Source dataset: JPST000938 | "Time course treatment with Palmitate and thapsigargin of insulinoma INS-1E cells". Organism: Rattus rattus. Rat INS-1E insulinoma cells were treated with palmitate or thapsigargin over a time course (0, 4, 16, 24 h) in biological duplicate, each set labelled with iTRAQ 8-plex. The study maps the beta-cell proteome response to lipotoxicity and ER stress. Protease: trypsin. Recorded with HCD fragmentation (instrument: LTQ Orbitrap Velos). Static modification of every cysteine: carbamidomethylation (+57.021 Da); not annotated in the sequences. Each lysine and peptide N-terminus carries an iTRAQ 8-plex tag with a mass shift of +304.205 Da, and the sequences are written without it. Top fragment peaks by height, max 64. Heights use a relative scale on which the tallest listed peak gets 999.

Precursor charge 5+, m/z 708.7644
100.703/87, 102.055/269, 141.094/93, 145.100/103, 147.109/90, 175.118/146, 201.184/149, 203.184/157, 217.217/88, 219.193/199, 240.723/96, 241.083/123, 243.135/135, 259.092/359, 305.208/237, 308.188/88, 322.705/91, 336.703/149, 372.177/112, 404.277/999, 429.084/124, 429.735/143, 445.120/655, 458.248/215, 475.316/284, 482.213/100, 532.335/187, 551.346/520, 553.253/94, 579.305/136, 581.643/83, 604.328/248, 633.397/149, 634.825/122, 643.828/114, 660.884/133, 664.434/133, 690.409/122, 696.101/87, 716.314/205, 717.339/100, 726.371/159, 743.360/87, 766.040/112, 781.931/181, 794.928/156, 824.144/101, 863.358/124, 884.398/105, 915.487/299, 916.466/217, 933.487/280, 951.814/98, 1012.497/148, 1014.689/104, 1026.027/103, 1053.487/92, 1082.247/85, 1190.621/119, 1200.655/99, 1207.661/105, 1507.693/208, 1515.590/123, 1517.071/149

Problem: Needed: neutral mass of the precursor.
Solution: With 1.00728 as the proton mass, (m/z − 1.00728) × 5 = 3538.786 Da.

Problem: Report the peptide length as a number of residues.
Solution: It contains 27 residues.

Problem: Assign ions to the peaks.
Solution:
m/z 175.118: y1 +R
m/z 482.213: y3 +FC
m/z 553.253: y4 +A
m/z 716.314: y5 +Y
m/z 863.358: y6 +M[Oxidation]
m/z 726.371: y9++ +GKV
m/z 1012.497: y14++
m/z 404.277: b1 +V
m/z 475.316: b2 +A
m/z 532.335: b3 +G
m/z 690.409: b5 +TG
m/z 933.487: b8 +EGG
m/z 915.487: b8-H2O
m/z 372.177: internal LEE
m/z 102.055: imm(E)
m/z 305.208: cleaved tag

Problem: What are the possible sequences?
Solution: VAGTGEGGLEELVEELNSGKVM[Oxidation]YAFCR
Reliability: very strong, 99%

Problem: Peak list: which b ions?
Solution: b1, b2, b3, b5 and b8.